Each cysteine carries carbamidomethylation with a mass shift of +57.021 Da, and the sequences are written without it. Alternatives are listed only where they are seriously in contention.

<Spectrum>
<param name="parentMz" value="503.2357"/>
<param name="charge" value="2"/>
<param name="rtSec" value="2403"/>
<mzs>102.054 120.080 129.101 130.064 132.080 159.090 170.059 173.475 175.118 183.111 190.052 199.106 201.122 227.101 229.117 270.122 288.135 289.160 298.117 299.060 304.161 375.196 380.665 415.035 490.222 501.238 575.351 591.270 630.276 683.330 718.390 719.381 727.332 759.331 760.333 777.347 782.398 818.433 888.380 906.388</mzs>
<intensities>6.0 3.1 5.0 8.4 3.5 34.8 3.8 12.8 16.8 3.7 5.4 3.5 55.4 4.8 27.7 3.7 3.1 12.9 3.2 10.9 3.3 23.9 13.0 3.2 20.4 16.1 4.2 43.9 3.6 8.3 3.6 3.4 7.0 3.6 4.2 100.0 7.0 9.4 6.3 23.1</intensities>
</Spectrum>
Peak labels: 175.118 y1 +R | 304.161 y2 +E | 375.196 y3 +A | 490.222 y4 +D | 591.270 y5 +T | 777.347 y6 +W | 906.388 y7 +E | 229.117 b2 +VE | 759.331 y6-H2O | 380.665 y6-NH3++ | 888.380 y7-H2O | 201.122 a2 | 270.122 internal WT-H2O | 288.135 internal WT | 102.054 imm(E) | 159.090 imm(W)
Proposed peptides: {"VEWTDAER": "confident"}
PTMs: none
Molecular formula: C43H64N12O16
Precursor error: +0.5 ppm
Cleavages seen: 7 of 7
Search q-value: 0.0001

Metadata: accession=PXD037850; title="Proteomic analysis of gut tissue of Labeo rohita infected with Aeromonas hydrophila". Species sampled: Labeo rohita. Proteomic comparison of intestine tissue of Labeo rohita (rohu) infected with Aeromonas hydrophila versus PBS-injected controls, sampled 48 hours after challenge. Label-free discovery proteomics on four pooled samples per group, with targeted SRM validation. Recorded for this sample: material: intestine tissue; treatment: vehicle (PBS injection); time: 48 hours post infection. For digestion, trypsin was used. These are HCD spectra acquired on Orbitrap Fusion.